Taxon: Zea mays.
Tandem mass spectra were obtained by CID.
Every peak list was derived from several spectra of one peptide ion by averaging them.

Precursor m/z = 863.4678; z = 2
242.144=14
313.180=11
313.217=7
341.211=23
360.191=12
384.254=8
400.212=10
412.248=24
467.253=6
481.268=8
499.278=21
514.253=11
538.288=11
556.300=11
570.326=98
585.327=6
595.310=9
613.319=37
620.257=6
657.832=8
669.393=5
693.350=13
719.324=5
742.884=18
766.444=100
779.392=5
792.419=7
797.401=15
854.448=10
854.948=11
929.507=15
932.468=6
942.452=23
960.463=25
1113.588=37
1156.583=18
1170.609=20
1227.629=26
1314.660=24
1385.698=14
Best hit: AAVVASGGPSYPVPLGQR
Match confidence: very high
PTMs: none
Calculated mass: 1724.9210 Da
Explained intensity: 93%
Bonds covered: 12 of 17
Order taken from the database: P9-S10, P14-L15, G16-R18
Assigned peaks: 242.14 b3 | 313.22 a4 | 341.21 b4 | 360.19 y3 | 384.25 a5 | 412.25 b5 | 481.27 b6-H2O | 499.28 b6 | 538.29 b7-H2O | 556.30 b7 | 570.33 y5 | 585.33 a8 | 595.31 b8-H2O | 613.32 b8 | 657.83 y13^2 | 669.39 y6 | 693.35 y14^2 | 742.88 y15^2 | 766.44 y7 | 779.39 b10-H2O | 792.42 y16^2 | 797.40 b10 | 854.45 precursor-H2O^2 | 854.95 precursor-NH3^2 | 929.51 y8 | 932.47 a11 | 942.45 b11-H2O | 960.46 b11 | 1113.59 y10 | 1156.58 b13 | 1170.61 y11 | 1227.63 y12 | 1314.66 y13 | 1385.70 y14